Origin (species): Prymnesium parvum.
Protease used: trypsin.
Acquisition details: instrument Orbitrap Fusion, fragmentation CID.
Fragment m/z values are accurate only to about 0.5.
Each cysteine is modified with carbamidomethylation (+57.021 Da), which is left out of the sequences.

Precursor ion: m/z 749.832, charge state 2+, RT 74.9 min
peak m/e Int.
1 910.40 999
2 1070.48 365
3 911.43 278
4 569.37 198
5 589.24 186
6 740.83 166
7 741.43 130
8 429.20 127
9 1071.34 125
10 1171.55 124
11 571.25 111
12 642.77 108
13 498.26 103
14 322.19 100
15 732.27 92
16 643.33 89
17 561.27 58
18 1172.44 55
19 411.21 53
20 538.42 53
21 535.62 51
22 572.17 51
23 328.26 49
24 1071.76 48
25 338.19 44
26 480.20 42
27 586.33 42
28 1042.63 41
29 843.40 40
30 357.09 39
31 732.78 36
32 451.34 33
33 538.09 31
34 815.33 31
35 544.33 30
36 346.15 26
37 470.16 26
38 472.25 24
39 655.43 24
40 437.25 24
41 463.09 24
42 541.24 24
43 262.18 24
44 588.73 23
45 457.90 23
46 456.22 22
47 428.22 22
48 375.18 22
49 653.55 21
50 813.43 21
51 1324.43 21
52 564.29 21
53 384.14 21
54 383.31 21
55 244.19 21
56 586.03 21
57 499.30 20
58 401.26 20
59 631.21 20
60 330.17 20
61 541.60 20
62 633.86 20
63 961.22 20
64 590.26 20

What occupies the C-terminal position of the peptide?
It is arginine (R).

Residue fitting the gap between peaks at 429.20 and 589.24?
The separation is 160.04, consistent with cysteine (C) with carbamidomethylation at residue mass 160.03.

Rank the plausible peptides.
VDLTCPCDSIYR
Match probability: 0.99
Other candidates: n/a

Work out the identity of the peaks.
y7 at 910.40, y8 at 1070.48, y7 M+1 at 911.43, b5 at 589.24, precursor-H2O++ at 740.83, b4 at 429.20, y8 M+1 at 1071.34, y9 at 1171.55, b5-H2O at 571.25, y10++ at 642.77, a5 at 561.27, y9 M+1 at 1172.44, b4-H2O at 411.21, y4 at 538.42, b5-H2O M+1 at 572.17, b3 at 328.26, y2 at 338.19, y9++ at 586.33, y3 at 451.34, y6 at 813.43, b11 at 1324.43, a4 at 401.26, b5 M+1 at 590.26

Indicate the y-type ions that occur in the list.
y2, y3, y4, y6, y7, y8, y9 and y10.

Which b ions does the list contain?
b3, b4, b5 and b11.